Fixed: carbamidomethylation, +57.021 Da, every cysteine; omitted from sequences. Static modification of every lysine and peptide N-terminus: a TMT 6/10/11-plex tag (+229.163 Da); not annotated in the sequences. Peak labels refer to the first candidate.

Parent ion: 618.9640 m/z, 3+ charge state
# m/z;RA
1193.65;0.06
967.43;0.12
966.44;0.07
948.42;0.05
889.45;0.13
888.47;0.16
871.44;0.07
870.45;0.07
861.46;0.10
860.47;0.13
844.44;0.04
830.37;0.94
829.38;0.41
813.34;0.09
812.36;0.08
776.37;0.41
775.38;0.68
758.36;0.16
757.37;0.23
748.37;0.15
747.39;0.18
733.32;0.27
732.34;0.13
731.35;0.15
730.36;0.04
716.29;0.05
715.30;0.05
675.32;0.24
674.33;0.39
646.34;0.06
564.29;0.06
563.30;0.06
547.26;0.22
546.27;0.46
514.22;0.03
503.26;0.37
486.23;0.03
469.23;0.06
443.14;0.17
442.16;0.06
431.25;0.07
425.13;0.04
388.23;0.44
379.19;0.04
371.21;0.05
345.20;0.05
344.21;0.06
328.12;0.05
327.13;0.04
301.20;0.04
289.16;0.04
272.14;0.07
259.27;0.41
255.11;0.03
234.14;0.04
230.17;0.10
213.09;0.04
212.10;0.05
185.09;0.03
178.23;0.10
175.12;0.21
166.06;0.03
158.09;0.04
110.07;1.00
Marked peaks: 175.12 = y1; 289.16 = y2; 388.23 = y3; 503.26 = y4; 733.32 = y6; 830.37 = y7; 967.43 = y8; 344.21 = b1; 431.25 = b2; 546.27 = b3; 674.33 = b4; 775.38 = b5; 888.47 = b6; 158.09 = y1-NH3; 272.14 = y2-NH3; 371.21 = y3-NH3; 486.23 = y4-NH3; 715.30 = y6-H2O; 716.29 = y6-NH3; 812.36 = y7-H2O; 813.34 = y7-NH3; 757.37 = b5-H2O; 758.36 = b5-NH3; 870.45 = b6-H2O; 871.44 = b6-NH3; 646.34 = a4; 747.39 = a5; 860.47 = a6; 185.09 = internal PN[+0.9840]-CO; 213.09 = internal PN[+0.9840]; 328.12 = internal PN[+0.9840]D; 443.14 = internal PN[+0.9840]DD; 110.07 = immonium H; 230.17 = intact tag
Shortlist:
- NSDQTIHPN[+0.9840]DDVNR [85%]
Modified residues: deamidation on N9
Elemental formula: C72[13C]4H120N23[15N]O30
Calculated monoisotopic mass: 1853.8707 Da
Error: -0.3 ppm
Share of listed intensity explained: 68%
Organism: Bacillus subtilis
Precursor neutral mass: 1853.870 Da

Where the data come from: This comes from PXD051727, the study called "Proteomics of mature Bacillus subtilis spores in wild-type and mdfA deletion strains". Taxon: Bacillus subtilis PY79. The sample: strain: PY79; material: mature spores; extract: high pH reversed-phase peptide fraction; fraction: 1. The enzyme used for digestion was trypsin. Spectra from Orbitrap Fusion.